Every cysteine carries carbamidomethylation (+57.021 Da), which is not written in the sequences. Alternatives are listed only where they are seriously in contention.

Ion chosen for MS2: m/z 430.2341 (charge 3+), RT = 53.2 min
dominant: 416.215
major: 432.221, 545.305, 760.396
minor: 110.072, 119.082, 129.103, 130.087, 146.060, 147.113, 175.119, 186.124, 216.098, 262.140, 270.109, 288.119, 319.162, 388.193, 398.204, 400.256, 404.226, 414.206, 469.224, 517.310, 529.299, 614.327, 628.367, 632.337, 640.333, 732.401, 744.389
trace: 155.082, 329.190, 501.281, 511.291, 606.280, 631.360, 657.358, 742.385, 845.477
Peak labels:
147.113	y1
262.140	y2
319.162	y3
416.215	y4
529.299	y5
657.358	y6
744.389	y7
432.221	b4
545.305	b5
632.337	b6
760.396	b7
129.103	y1-H2O
130.087	y1-NH3
398.204	y4-H2O
511.291	y5-H2O
640.333	y6-NH3
414.206	b4-H2O
614.327	b6-H2O
742.385	b7-H2O
404.226	a4
517.310	a5
732.401	a7
155.082	internal-PG
216.098	internal-SQ
270.109	internal-PGD
Assignment: RSSTLSQLPGDK (confidence 99%)
Modifications: none
Theoretical neutral mass: 1287.6783 Da
Error: +1.7 ppm
Explained intensity: 84%
Measured neutral mass: 1287.680 Da

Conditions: The analysed material came from Homo sapiens. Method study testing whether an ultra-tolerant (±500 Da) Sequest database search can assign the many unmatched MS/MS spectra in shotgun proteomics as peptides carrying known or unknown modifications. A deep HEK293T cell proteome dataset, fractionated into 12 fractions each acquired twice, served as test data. Recorded for this sample: strain: HEK293T; material: cells; method: Q Exactive, data-dependent MS/MS. The digesting enzyme was trypsin. MS/MS fragmentation: HCD.